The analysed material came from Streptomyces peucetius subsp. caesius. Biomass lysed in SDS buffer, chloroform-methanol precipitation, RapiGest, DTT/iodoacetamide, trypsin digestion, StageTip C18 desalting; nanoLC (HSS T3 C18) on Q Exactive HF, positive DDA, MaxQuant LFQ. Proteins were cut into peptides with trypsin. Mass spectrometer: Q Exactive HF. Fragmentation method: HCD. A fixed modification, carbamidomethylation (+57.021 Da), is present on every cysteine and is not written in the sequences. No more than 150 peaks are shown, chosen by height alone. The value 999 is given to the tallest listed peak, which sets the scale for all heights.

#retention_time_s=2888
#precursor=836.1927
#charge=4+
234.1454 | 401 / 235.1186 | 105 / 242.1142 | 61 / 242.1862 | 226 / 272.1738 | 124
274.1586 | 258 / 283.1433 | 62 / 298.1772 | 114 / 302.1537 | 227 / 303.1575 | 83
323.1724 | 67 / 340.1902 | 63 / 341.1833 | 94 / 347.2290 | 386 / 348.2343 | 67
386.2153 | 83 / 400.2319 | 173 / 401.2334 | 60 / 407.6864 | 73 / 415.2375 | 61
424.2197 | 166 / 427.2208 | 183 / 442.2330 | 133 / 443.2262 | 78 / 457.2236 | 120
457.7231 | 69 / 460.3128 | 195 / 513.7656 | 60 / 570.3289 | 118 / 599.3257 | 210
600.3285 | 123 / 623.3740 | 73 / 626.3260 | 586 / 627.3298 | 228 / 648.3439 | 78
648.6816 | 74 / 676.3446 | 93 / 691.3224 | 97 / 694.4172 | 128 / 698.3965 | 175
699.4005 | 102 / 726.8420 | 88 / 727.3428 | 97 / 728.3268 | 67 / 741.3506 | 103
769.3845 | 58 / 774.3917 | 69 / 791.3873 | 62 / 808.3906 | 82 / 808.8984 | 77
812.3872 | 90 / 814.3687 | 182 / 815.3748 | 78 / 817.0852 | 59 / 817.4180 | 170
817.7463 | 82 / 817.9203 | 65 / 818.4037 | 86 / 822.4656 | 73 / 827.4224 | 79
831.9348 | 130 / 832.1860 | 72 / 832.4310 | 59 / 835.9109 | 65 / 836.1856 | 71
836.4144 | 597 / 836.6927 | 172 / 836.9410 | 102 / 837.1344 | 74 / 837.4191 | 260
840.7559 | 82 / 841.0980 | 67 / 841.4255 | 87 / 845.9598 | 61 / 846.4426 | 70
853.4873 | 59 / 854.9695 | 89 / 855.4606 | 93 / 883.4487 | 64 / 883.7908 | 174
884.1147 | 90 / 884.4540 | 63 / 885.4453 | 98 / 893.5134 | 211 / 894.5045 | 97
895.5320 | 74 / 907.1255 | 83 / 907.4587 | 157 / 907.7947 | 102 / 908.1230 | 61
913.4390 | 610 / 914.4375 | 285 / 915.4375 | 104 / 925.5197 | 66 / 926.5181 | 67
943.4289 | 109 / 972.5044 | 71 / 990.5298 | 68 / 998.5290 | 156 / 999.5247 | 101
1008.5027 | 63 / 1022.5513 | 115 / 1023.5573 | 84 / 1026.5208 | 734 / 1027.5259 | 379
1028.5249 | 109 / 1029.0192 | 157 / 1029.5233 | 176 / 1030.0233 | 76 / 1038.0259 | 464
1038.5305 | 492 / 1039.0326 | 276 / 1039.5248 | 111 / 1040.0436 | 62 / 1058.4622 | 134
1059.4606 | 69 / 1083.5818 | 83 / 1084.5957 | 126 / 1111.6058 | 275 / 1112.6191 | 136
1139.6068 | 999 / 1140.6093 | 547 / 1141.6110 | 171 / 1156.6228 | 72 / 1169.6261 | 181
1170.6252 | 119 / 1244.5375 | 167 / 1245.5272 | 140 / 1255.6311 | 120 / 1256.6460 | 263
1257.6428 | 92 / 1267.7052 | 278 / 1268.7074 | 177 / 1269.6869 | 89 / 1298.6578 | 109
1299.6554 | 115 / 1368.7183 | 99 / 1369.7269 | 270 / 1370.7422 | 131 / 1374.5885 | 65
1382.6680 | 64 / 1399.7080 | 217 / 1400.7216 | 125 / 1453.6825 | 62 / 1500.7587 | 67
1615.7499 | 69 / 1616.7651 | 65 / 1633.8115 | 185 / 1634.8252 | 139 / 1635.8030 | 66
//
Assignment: EDVERGQVIIKPGSVTPHTEFEAQAYILSK
Chance of being right: 99%
Modified residues: none | Elemental formula: C149H237N39O48 | Mass error: +3.4 ppm | Explained intensity: 59% | Backbone bonds with an ion: 17 of 29 | Protein: Elongation factor Tu (tuf, A0ABY6ICY7) | Species: Streptomyces peucetius | Neutral mass: 3340.742 Da | Residues the ladder does not order: E1-Q7, P12-T16, P17-H18, S29-K30
Peak identities: 234.1454 = y2 +SK, 347.2290 = y3 +L, 460.3128 = y4 +I, 623.3740 = y5 +Y, 694.4172 = y6 +A, 822.4656 = y7 +Q, 893.5134 = y8 +A, 1022.5513 = y9 +E, 1169.6261 = y10 +F, 1298.6578 = y11 +E, 1399.7080 = y12 +T, 1633.8115 = y14 +PH, 817.4180 = y14++, 1038.0259 = y19++, 814.3687 = b7, 407.6864 = b7++, 913.4390 = b8 +V, 457.2236 = b8++, 1026.5208 = b9 +I, 513.7656 = b9++, 1139.6068 = b10 +I, 1267.7052 = b11 +K, 854.9695 = b16++, 648.3439 = b18+++ +PH, 817.0852 = b22+++, 840.7559 = b23+++ +A, 883.4487 = b24+++ +Q, 907.1255 = b25+++ +A, 1382.6680 = y12-NH3, 1029.0192 = y19-H2O++, 1008.5027 = b9-H2O, 845.9598 = b16-H2O++, 846.4426 = b16-NH3++, 885.4453 = a8, 998.5290 = a9, 1111.6058 = a10, 831.9348 = prec-NH3++++, 836.1856 = prec++++, 235.1186 = int. PH, 242.1142 = int. PGS, 242.1862 = int. IK, 298.1772 = int. VTP, 341.1833 = int. PGSV, 442.2330 = int. PGSVT, 348.2343 = y3 13C, 457.7231 = b8++ 13C, 648.6816 = b18+++ 13C, 815.3748 = b7 13C, 817.9203 = y14++ 13C, 832.1860 = prec-NH3++++ 13C, 832.4310 = prec-NH3++++ 13C2, 841.0980 = b23+++ 13C, 841.4255 = b23+++ 13C2, 883.7908 = b24+++ 13C, 907.4587 = b25+++ 13C, 907.7947 = b25+++ 13C2, 908.1230 = b25+++ 13C3, 914.4375 = b8 13C, 915.4375 = b8 13C2, 999.5247 = a9 13C, 1023.5573 = y9 13C, 1027.5259 = b9 13C, 1028.5249 = b9 13C2, 1029.5233 = y19-H2O++ 13C, 1030.0233 = y19-H2O++ 13C2, 1038.5305 = y19++ 13C, 1039.0326 = y19++ 13C2, 1140.6093 = b10 13C, 1141.6110 = b10 13C2, 1170.6252 = y10 13C, 1268.7074 = b11 13C, 1299.6554 = y11 13C, 1400.7216 = y12 13C, 1634.8252 = y14 13C